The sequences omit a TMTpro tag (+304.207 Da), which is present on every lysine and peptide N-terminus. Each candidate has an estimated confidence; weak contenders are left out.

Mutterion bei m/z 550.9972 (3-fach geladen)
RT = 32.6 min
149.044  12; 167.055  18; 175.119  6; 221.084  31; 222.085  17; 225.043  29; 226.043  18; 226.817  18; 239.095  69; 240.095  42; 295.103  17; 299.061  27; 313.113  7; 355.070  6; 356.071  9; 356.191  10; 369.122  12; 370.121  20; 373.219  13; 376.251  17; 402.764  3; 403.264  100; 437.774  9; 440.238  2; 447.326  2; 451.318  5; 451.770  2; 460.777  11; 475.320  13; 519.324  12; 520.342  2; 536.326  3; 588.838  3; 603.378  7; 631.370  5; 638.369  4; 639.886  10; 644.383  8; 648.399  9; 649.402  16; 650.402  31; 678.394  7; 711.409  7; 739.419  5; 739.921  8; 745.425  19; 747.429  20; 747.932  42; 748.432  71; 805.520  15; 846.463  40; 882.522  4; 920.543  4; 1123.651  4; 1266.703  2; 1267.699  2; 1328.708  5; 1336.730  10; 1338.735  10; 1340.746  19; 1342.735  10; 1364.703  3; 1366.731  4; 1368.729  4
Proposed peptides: {"AVQQN(deam)KPTR": "99%"}
PTMs: deamidation on N5
Elemental formula: C59[13C]14H125N17[15N]4O21
Calculated mass: 1649.9710 Da
Precursor mass error: -0.7 ppm
Bonds covered: 7 of 8
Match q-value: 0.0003
Neutral mass: 1649.970 Da
Assigned peaks:
175.12,y_1
373.22,y_3
805.52,y_4
403.26,y_4 2+
920.54,y_5
460.78,y_5 2+
588.84,y_7 2+
638.37,y_8 2+
376.25,b_1
475.32,b_2
603.38,b_3
846.46,b_5
639.89,b_6 2+
356.19,y_3-NH3
451.77,y_5-H2O 2+
631.37,b_6-NH3 2+
447.33,a_2

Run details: The digest was prepared with trypsin. Source instrument: Orbitrap Fusion Lumos.